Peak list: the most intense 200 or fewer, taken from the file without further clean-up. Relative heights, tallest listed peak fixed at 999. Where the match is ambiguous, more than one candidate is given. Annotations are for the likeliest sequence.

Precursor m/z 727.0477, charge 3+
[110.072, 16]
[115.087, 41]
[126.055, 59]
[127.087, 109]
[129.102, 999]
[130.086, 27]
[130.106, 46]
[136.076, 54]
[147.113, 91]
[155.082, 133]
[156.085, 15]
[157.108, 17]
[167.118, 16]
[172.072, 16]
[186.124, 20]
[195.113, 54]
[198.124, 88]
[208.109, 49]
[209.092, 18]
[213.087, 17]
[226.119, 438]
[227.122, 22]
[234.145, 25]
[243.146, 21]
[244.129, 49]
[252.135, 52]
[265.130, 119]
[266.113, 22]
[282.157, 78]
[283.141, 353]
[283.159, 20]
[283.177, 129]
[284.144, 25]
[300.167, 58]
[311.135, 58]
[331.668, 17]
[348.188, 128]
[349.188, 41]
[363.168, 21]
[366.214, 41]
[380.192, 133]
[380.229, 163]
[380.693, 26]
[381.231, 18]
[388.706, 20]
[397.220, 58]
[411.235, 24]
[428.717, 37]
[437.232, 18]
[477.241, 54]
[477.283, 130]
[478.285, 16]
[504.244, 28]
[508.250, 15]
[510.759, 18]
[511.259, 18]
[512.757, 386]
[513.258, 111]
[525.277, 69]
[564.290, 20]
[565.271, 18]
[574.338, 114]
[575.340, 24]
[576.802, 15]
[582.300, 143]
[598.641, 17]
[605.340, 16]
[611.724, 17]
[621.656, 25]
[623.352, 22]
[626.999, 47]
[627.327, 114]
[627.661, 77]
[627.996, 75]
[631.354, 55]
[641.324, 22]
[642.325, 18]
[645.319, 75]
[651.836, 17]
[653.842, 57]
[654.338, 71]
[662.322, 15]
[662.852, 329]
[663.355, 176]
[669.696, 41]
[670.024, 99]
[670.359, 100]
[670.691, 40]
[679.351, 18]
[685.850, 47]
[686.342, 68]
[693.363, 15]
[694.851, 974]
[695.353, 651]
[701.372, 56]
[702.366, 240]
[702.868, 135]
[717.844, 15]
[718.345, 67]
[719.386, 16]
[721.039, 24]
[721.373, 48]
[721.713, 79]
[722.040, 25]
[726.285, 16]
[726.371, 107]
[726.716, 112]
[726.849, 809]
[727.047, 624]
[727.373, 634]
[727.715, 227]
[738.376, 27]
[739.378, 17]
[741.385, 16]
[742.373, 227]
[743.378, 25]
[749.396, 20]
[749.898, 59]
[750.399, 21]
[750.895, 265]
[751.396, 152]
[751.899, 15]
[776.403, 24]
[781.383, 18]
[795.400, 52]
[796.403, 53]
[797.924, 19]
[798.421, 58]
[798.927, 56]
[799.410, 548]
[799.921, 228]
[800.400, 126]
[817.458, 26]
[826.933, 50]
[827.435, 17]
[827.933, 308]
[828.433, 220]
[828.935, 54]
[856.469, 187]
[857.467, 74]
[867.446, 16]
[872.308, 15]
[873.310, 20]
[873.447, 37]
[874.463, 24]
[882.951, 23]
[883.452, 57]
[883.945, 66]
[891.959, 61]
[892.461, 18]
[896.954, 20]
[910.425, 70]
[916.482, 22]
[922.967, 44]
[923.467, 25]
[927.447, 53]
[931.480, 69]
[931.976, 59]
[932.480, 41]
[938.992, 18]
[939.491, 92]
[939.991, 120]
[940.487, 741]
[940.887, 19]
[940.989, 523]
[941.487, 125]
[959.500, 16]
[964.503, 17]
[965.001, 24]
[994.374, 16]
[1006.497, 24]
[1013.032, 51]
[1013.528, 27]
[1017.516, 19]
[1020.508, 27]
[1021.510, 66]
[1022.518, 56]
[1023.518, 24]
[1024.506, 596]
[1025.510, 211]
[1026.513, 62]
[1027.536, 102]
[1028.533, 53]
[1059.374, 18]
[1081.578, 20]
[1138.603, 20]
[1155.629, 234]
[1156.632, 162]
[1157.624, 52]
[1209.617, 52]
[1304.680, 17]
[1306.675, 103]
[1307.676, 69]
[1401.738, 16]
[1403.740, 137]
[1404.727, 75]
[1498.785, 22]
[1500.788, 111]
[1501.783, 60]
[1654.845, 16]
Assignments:
147.11	y1 +K
234.15	y2 +S
348.19	y4 +GG
645.32	y7 +PAQ(+0.98)
742.37	y8 +P
927.45	y10 +QG
1024.51	y11 +P
512.76	y11++
576.80	y12++ +K
1209.62	y13 +G
1306.68	y14 +P
653.84	y14++
1403.74	y15 +P
702.37	y15++
1500.79	y16 +P
750.90	y16++
1654.85	y18 +GP
827.93	y18++
891.96	y19++ +Q
940.49	y20++ +P
627.33	y20+++
670.02	y21+++ +K
172.07	b2 +GN
300.17	b3 +K
397.22	b4 +P
525.28	b5 +Q
582.30	b6 +G
679.35	b7 +P
776.40	b8 +P
388.71	b8++
437.23	b9++ +P
1027.54	b11 +PG
1155.63	b12 +K
719.39	b15++ +PQG
916.48	b19++
129.10	y1-H2O
130.09	y1-NH3
781.38	y9-H2O
910.43	y10-NH3
1006.50	y11-H2O
504.24	y11-NH3++
693.36	y15-H2O++
882.95	y19-H2O++
883.45	y19-NH3++
931.48	y20-H2O++
282.16	b3-H2O
283.14	b3-NH3
380.19	b4-NH3
508.25	b5-NH3
564.29	b6-H2O
565.27	b6-NH3
662.32	b7-NH3
331.67	b7-NH3++
428.72	b9-NH3++
477.24	b10-NH3++
1138.60	b12-NH3
964.50	b21-H2O++
721.04	parent-H2O+++
721.37	parent-NH3+++
727.05	parent+++
127.09	int GP-CO
155.08	int GP
167.12	int PP-CO
186.12	int GK
195.11	int PP
198.12	int PQ-CO
226.12	int PQ
243.15	int NK
252.14	int GPP
283.18	int PGK
349.19	int GPPP
380.23	int PPGK
411.24	int KPQG
477.28	int PPPGK
574.34	int PPPPGK
605.34	int PPGKPQ
130.11	y1-H2O M+1
156.09	int GP M+1
227.12	int PQ M+1
283.16	b3-H2O M+1
284.14	b3-NH3 M+1
381.23	int PPGK M+1
478.29	int PPPGK M+1
513.26	y11++ M+1
575.34	int PPPPGK M+1
627.66	y20+++ M+1
628.00	y20+++ M+2
654.34	y14++ M+1
670.36	y21+++ M+1
670.69	y21+++ M+2
702.87	y15++ M+1
721.71	parent-NH3+++ M+1
743.38	y8 M+1
751.40	y16++ M+1
751.90	y16++ M+2
828.43	y18++ M+1
828.94	y18++ M+2
883.95	y19-NH3++ M+1
892.46	y19++ M+1
931.98	y20-H2O++ M+1
932.48	y20-H2O++ M+2
940.99	y20++ M+1
941.49	y20++ M+2
965.00	b21-H2O++ M+1
1025.51	y11 M+1
1026.51	y11 M+2
1028.53	b11 M+1
1156.63	b12 M+1
1307.68	y14 M+1
1501.78	y16 M+1
Leading candidate: GNKPQGPPPPGKPQGPPAQ(+0.98)GGSK, 99%
Calculated mass: 2178.1182 Da; Share of listed intensity explained: 60%; Bonds covered: 17 of 22; Protein: Basic salivary proline-rich protein 1 (PRB1, P04280); Species: Homo sapiens; Neutral mass: 2178.121 Da; Stretches of unproven order: G1-N2, Q14-G15, P17-Q19

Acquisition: Source species: Homo sapiens. Experimental condition: material: stimulated saliva; extract: LysC and trypsin digest; method: nano-LC C18 reversed phase, Q Exactive HF, top12 DDA HCD. Fragmented using HCD.